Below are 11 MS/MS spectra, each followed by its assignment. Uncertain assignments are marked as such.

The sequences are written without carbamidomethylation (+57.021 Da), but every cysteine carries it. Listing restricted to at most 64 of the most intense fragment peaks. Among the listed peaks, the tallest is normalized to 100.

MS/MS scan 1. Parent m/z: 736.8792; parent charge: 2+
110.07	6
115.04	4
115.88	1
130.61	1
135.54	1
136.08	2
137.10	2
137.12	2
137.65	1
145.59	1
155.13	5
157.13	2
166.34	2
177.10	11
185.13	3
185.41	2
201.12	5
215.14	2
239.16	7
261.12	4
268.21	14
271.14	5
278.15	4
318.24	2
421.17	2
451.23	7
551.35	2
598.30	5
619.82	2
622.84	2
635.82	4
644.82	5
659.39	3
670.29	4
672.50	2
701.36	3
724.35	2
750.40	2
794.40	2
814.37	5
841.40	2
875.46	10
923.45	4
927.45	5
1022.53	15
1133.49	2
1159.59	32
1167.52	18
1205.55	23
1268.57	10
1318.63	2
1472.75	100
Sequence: ALEHFPM(+15.99)LQKDK, 0.90
Bonds covered: 5 of 11
Source protein: Glycerol-3-phosphate dehydrogenase, mitochondrial (GPD2, P43304)
Protein's organism: Homo sapiens
Residues whose order the peaks leave open: P6-K12
Marked peaks:
y7	875.46
y8	1022.53
y9	1159.59
y10^2	644.82
y11^2	701.36
b2	185.13
b4	451.23
b5	598.30
y10-18^2	635.82
a2	157.13
parent	1472.75
H immonium	110.07

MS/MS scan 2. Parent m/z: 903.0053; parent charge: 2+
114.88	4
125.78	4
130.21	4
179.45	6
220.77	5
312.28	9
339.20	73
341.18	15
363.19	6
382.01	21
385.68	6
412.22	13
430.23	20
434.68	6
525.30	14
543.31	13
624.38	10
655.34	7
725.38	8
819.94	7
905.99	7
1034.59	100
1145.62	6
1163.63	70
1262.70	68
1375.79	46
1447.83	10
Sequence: TLQSINNAFELLWKK, 0.60
Marked peaks:
y8	1034.59
y10	1262.70
y11	1375.79
b4	430.23
b5	543.31
b4-18	412.22
b5-18	525.30

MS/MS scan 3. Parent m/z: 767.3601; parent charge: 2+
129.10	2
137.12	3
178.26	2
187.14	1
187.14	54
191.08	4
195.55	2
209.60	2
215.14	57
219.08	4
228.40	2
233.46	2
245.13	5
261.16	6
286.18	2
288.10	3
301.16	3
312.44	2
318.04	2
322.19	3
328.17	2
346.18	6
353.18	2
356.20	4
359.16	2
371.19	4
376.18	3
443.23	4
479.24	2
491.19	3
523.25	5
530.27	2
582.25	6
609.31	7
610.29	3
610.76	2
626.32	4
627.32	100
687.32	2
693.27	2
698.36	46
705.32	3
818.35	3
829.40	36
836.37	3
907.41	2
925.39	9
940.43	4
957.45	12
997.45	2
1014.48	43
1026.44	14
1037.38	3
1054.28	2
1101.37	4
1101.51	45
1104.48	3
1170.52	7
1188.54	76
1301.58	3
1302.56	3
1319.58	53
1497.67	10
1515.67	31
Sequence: FTPPSPAFPCGGGGGK, 0.90
Bonds covered: 6 of 15
Source protein: Runt-related transcription factor 3 (RUNX3, Q13761)
Protein's organism: Homo sapiens
Residues whose order the peaks leave open: F1-P3, F8-G13, G14-K16
Marked peaks:
y3	261.16
y9	836.37
y10	907.41
y13	1188.54
b3	346.18
b4	443.23
b5	530.27
b6	627.32
b7	698.36
y1-18	129.10
y4-17	301.16
b3-18	328.17
b6-18	609.31

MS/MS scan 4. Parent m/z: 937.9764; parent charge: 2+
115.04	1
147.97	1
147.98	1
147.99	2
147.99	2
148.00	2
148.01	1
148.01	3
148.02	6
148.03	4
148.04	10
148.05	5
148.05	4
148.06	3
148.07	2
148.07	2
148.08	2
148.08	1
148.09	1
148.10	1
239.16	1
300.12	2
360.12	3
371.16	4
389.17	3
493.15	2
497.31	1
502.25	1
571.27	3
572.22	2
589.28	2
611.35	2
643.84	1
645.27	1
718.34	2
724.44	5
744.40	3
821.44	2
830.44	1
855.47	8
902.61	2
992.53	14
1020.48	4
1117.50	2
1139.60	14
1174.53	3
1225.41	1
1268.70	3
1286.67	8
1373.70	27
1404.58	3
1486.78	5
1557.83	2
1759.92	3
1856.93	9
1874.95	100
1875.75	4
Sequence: WMALSELQTYRFTTK, 0.65 or WMALESLQTYRFTTK, 0.10
These differ by one swap of neighbours.
Marked peaks (top candidate):
y10	1286.67
y10^2	643.84
y11	1373.70
y12	1486.78
y13	1557.83
b3	389.17
b4	502.25
b5	589.28
b6	718.34
y9-18	1139.60
b2-18	300.12
b3-18	371.16
b5-18	571.27
parent	1874.95

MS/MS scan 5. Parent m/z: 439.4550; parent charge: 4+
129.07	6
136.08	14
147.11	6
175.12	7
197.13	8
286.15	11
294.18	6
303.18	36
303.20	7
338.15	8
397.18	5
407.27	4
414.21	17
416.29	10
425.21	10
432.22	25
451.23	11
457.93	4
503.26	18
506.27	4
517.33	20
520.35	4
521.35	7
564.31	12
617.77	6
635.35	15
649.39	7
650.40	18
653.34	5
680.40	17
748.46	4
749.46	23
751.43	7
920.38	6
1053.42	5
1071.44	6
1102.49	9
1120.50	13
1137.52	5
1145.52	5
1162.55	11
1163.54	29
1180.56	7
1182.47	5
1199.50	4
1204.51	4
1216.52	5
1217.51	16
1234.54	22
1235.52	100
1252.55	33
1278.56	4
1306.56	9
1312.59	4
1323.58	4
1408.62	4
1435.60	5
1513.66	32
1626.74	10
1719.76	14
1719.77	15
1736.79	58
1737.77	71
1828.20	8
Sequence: MIEKM(+15.99)QGSRMDEQR, 0.30 or MIEKMQGSRM(+15.99)DEQR, 0.25
Too few site-determining ions to place the modification firmly.
Marked peaks (top candidate):
y1	175.12
y2	303.18
y3	432.22
b11	1323.58
y2-17	286.15
y3-18	414.21
y10-18	1235.52
b11-17	1306.56
b12-17	1435.60

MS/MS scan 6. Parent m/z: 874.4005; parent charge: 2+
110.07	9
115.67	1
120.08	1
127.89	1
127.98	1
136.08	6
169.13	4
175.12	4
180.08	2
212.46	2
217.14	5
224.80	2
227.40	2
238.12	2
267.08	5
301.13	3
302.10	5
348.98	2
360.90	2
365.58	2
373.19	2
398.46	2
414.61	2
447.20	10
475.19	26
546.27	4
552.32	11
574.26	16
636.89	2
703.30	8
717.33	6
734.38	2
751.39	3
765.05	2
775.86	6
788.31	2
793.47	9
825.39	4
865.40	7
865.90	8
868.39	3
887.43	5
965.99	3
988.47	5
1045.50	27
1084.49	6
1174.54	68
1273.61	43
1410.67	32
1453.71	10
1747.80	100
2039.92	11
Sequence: SSYHVEGTGYDTYLR, 0.99
Bonds covered: 8 of 14
Source protein: FHF complex subunit HOOK interacting protein 2A (FHIP2A, Q5W0V3)
Protein's organism: Homo sapiens
Residues whose order the peaks leave open: S1-Y3, G9-D11, T12-L14
Marked peaks:
y1	175.12
y4	552.32
y7	887.43
y8	988.47
y9	1045.50
y10	1174.54
y11	1273.61
y12	1410.67
b4	475.19
b5	574.26
b6	703.30
a4	447.20
a5	546.27
parent-18^2	865.40
parent	1747.80
internal YH	301.13
H immonium	110.07
Y immonium	136.08
parent-18^2 iso1	865.90

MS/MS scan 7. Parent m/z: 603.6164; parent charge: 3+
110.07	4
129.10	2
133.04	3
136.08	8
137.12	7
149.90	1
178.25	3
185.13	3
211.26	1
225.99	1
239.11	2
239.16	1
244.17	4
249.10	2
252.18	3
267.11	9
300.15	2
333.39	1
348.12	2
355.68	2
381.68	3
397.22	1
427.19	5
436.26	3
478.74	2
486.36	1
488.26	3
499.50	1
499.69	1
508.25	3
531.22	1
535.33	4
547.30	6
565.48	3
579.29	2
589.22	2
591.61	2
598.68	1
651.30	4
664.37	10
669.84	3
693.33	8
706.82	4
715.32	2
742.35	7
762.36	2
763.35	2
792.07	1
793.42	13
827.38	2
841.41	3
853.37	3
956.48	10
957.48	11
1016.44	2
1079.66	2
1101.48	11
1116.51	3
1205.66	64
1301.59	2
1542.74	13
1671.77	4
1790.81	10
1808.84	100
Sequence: THTVEKPYECKTCR, 0.55
Marked peaks:
y6	853.37
y6^2	427.19
b2	239.11
b7	793.42
b7^2	397.22
b8	956.48
b8^2	478.74
parent	1808.84
H immonium	110.07
C(cam) immonium	133.04
Y immonium	136.08
b8 iso1	957.48

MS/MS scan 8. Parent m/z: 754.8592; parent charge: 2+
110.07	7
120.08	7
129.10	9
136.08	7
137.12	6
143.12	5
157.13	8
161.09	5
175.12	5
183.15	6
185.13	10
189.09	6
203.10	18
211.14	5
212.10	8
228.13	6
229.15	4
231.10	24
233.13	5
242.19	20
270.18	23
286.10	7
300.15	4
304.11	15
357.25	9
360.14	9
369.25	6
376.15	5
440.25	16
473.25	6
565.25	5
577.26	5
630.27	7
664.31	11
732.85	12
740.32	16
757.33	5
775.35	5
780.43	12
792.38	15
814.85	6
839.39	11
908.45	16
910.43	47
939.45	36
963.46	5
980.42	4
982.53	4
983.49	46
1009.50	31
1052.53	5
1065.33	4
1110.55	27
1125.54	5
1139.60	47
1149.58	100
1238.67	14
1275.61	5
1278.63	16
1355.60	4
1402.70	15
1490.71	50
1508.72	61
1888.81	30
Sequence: TEEPLFQVEDSSK, 0.99
Bonds covered: 7 of 12
Source protein: Late secretory pathway protein AVL9 homolog (AVL9, Q8NBF6)
Protein's organism: Homo sapiens
Residues whose order the peaks leave open: T1-E2, E9-K13
Marked peaks:
y5	565.25
y6	664.31
y7	792.38
y8	939.45
y9	1052.53
y10	1149.58
y11	1278.63
b2	231.10
b3	360.14
y1-18	129.10
y7-17	775.35
a2	203.10
F immonium	120.08

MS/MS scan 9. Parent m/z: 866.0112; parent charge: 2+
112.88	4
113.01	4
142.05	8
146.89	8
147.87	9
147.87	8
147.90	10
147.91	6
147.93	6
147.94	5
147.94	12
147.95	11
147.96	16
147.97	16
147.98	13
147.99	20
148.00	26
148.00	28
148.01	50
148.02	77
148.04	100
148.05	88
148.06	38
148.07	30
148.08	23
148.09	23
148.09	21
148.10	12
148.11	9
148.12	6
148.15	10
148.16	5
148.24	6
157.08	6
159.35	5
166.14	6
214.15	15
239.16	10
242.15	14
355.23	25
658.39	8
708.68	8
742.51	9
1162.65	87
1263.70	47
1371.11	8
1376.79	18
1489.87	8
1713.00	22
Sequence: AAVLTLAVLFLTGSQAR, 0.55
Marked peaks:
y11	1162.65
y13	1376.79
y14	1489.87
b3	242.15
b4	355.23
a3	214.15

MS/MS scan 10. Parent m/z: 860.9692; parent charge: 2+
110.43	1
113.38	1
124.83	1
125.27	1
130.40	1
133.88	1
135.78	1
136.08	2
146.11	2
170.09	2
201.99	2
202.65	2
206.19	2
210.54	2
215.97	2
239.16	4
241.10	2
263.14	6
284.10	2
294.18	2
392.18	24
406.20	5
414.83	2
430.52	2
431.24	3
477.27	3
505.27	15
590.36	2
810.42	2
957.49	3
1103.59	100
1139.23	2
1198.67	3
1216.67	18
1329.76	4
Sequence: VYEILPTFDVLHFK, 0.90
Bonds covered: 6 of 13
Source protein: Pannexin-1 (PANX1, Q96RD7)
Protein's organism: Homo sapiens
Residues whose order the peaks leave open: V1-Y2, P6-L11, F13-K14
Marked peaks:
y2	294.18
y3	431.24
y9	1103.59
y10	1216.67
y11	1329.76
b2	263.14
b3	392.18
b4	505.27
y10-18	1198.67
a4	477.27
internal YEI	406.20
Y immonium	136.08

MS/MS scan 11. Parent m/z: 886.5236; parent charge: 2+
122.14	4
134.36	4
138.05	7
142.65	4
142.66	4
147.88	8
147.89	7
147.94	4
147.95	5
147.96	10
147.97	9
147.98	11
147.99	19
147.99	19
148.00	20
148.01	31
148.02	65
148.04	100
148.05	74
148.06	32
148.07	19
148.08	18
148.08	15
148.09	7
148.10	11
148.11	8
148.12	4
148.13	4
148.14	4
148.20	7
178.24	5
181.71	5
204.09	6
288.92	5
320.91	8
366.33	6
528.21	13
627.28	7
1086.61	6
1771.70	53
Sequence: no reliable match

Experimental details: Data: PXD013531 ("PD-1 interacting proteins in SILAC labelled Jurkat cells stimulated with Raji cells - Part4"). Origin (species): Homo sapiens. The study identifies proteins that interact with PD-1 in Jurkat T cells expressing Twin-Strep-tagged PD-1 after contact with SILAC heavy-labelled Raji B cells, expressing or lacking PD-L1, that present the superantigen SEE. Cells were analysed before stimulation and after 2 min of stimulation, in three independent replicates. Jurkat-PD-1-OST cells mixed with SILAC heavy (Lys8/Arg10) Raji cells plus SEE, lysed in n-dodecyl-β-maltoside, Strep-Tactin affinity purification, trypsin digestion; Orbitrap Fusion Lumos HCD data-dependent acquisition. Digestion enzyme: trypsin. Tandem mass spectra were obtained on Orbitrap Fusion Lumos. These are deconvoluted peaks, so an ion of higher charge, the precursor included, can appear at its 1+ m/z.